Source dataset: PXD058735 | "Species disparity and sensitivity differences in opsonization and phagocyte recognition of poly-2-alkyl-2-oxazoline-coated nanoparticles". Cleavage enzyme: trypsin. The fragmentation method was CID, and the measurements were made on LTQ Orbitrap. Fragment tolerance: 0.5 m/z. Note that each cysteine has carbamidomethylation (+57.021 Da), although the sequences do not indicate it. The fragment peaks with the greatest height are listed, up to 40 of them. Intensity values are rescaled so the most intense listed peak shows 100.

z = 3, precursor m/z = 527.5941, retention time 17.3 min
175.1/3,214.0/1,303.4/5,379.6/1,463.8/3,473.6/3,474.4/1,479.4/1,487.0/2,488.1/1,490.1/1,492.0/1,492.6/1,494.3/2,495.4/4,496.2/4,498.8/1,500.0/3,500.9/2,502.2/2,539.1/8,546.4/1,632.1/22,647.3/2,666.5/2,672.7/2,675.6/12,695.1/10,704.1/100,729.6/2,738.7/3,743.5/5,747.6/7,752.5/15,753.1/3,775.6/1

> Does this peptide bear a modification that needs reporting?
The answer is no.

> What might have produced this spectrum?
SSGSWSTLQTQDRK (99%)

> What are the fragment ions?
704.1 -> y12++, 632.1 -> y10++, 675.6 -> y11++, 695.1 -> y12-H2O++, 539.1 -> y9++, 747.6 -> y13++, 303.4 -> y2, 495.4 -> y8++, 175.1 -> b2